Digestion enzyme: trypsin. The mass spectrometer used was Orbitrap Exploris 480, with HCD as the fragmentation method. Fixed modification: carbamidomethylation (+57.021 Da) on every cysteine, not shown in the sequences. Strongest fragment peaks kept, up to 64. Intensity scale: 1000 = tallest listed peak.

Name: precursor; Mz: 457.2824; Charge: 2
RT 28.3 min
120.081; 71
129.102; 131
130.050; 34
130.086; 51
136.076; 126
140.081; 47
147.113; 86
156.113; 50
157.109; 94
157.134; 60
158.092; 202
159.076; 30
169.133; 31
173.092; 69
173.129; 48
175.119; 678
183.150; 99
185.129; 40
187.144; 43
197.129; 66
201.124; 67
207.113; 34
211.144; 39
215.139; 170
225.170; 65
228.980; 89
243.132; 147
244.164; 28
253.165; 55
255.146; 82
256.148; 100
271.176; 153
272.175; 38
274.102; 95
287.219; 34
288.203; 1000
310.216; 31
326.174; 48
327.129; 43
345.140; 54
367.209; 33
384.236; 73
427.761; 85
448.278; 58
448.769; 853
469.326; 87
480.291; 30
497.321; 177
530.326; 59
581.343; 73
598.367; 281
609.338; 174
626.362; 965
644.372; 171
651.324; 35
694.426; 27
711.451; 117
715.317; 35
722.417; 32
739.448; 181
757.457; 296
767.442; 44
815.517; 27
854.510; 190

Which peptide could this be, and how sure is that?
RLNLELR
Confidence in the match: 99%

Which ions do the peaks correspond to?
157.109	y1-18
158.092	y1-17
175.119	y1
215.139	int. LE-28
243.132	int. LE
253.165	b2-17
271.176	y2-17
288.203	y2
367.209	b3-17
384.236	b3
448.278	precursor-18^2
448.769	precursor-17^2
469.326	a4
480.291	b4-17
497.321	b4
530.326	y4
598.367	a5
609.338	b5-17
626.362	b5
644.372	y5
711.451	a6
722.417	b6-17
739.448	b6
757.457	y6

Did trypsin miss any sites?
1, C-terminal to R1.